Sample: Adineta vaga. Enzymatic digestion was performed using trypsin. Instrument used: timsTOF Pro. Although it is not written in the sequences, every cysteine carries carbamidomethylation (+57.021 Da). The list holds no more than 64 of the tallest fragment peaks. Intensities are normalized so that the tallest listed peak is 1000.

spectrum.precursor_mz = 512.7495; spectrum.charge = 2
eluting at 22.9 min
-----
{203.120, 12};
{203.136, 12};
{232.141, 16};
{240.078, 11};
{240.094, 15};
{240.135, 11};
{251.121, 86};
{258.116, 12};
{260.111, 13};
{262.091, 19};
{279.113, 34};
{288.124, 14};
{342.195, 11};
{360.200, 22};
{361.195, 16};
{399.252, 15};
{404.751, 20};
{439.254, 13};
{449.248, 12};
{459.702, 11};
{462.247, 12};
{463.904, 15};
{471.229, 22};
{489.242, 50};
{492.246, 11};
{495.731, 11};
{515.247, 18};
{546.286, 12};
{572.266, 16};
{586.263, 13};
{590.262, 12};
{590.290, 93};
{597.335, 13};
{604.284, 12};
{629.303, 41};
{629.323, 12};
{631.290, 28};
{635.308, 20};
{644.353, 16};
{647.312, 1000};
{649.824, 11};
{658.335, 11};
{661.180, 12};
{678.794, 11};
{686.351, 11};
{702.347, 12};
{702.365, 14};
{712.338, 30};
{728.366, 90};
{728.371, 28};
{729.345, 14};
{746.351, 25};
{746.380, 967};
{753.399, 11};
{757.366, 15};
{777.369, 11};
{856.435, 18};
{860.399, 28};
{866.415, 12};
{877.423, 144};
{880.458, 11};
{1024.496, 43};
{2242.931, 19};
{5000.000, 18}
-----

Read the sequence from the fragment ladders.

In neutral form, the 2+ precursor at m/z 512.7495 has a mass of 1023.484 Da.

The y ladder begins at 19.018 (water plus a proton) and is read from the C-terminus:
y2 232.141: +213.123 = a gap (could be G + R, or N + V, in either order)
y3 360.200: +128.059 = Q
y4 489.242: +129.042 = E
y5 590.290: +101.048 = T
y6 647.312: +57.022 = G
y7 746.380: +99.068 = V
y8 877.423: +131.043 = M
Delta mass, final y ion to intact peptide (MH+): 147.07 = F

From these steps alone: FMVGTEQ<gap 213.123>.

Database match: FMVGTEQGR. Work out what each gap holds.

- GR: calculated 213.123, observed 213.123
Calculated mass 1023.481 Da; observed 1023.484 Da.

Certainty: 0.99
Peak assignments: 647.312 = y(6)+ | 746.380 = y(7)+ | 877.423 = y(8)+ | 590.290 = y(5)+ | 728.366 = y(7)-H2O+ | 251.121 = a(2)+ | 489.242 = y(4)+ | 1024.496 = parent+ | 629.303 = y(6)-H2O+ | 279.113 = b(2)+ | 860.399 = y(8)-NH3+ | 471.229 = y(4)-H2O+ | 360.200 = y(3)+ | 232.141 = y(2)+